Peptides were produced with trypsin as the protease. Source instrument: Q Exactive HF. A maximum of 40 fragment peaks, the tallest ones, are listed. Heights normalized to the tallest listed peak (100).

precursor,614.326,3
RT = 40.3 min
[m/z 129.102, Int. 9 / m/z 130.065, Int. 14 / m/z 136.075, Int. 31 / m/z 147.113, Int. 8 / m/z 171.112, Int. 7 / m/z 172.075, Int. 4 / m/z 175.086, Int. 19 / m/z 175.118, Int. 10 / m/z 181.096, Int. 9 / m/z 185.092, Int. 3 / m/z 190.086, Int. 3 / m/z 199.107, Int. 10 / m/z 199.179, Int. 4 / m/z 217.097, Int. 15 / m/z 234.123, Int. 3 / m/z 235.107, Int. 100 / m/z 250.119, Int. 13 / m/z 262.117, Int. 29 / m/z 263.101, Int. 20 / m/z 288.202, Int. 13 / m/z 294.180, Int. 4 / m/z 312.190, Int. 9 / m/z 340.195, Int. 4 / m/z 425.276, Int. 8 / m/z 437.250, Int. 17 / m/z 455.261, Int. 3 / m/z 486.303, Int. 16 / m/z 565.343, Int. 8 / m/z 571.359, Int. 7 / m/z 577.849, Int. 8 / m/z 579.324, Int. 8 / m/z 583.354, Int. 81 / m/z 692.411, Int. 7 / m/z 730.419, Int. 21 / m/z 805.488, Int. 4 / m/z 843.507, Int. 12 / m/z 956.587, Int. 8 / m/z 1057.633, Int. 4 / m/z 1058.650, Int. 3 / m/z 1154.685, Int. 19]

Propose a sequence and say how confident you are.
DFFNYPTILFPPNKK 0.99

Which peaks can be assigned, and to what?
{"235.11": "a2", "583.35": "y5", "136.08": "imm Y", "262.12": "FN internal", "730.42": "y6", "263.10": "b2", "1154.69": "y10", "437.25": "PPNK internal", "486.30": "y4", "843.51": "y7", "199.11": "PT internal", "312.19": "PTI internal", "129.10": "y1-18", "181.10": "PT-18 internal", "956.59": "y8", "577.85": "y10(2+)", "425.28": "PTIL internal", "147.11": "y1", "171.11": "PT-28 internal", "294.18": "PTI-18 internal", "1057.63": "y9", "340.20": "PNK internal", "234.12": "FN-28 internal", "455.26": "LFPP internal"}

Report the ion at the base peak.
m/z 235.107 is identified as a2, representing the first 2 residues (DF), charge 1+, minus CO.